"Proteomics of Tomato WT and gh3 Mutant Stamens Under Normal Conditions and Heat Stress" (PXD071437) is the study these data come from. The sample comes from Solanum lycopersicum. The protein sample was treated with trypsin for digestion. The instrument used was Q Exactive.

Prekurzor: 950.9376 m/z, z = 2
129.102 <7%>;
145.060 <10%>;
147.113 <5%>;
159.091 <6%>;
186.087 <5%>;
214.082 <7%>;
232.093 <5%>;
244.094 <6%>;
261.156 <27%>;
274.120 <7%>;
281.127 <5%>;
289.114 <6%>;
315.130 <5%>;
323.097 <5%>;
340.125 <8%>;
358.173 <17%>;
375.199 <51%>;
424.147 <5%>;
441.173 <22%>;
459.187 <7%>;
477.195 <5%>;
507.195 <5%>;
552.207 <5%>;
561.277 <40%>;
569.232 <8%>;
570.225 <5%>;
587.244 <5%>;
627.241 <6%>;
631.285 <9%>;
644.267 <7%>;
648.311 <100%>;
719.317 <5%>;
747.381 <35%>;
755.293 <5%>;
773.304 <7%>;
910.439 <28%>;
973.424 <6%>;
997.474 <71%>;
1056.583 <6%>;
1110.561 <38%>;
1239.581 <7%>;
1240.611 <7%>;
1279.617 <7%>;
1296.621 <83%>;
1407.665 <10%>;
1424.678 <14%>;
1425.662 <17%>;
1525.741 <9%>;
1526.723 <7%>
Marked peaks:
  147.11 y1
  261.16 y2
  375.20 y3
  561.28 y4
  648.31 y5
  747.38 y6
  910.44 y7
  997.47 y8
  1110.56 y9
  1296.62 y11
  1424.68 y12
  1525.74 y13
  145.06 b2
  289.11 b4
  477.20 b6
  129.10 y1-H2O
  358.17 y3-NH3
  631.29 y5-NH3
  1407.67 y12-NH3
  459.19 b6-H2O
  587.24 b7-H2O
  644.27 b8-H2O
  773.30 b9-H2O
  973.42 b11-H2O
  186.09 internal-QG
  214.08 internal-SGS-H2O
  232.09 internal-SGS
  274.12 internal-SW
  315.13 internal-QGE
  159.09 W immonium
Proposed peptide: GSGSSTQGEISYVSWNNK [0.98]
Modified residues: none
Chemical formula: C80H121N23O31
Monoisotopic mass: 1899.8599 Da
Matched intensity: 82%
Backbone bonds with an ion: 14 of 17
Organism: Solanum lycopersicum